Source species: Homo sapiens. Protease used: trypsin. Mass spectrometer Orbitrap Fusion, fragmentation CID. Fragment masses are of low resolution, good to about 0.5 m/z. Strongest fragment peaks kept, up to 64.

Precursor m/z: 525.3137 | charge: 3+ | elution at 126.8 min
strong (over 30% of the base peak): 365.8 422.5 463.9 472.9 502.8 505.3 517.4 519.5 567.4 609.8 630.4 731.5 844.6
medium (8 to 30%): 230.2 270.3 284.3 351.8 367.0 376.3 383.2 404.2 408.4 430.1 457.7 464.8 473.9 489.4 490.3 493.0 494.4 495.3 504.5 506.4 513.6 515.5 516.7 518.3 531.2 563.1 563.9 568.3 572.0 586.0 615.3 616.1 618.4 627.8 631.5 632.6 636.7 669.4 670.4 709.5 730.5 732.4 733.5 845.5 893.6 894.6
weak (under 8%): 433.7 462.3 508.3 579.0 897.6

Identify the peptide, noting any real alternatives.
(+229.16)-LSHYLTLLTQR
Est. probability: 0.99

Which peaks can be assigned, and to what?
463.9 = b6-H2O++, 365.8 = b4++, 731.5 = y6, 422.5 = b5++, 519.5 = parent-H2O+++, 472.9 = b6++, 517.4 = y4, 567.4 = b3, 630.4 = y5, 844.6 = y7, 404.2 = y3, 732.4 = y6 iso1, 284.3 = b3++, 631.5 = y5 iso1, 504.5 = y8++, 586.0 = b8++, 636.7 = b9++, 845.5 = y7 iso1, 518.3 = y4 iso1, 568.3 = b3 iso1

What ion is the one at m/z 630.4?
At m/z 630.4: y5, corresponding to the last 5 residues (LLTQR), charge 1+.

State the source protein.
Activating signal cointegrator 1 complex subunit 3 (ASCC3, Q8N3C0), residues 873 to 883.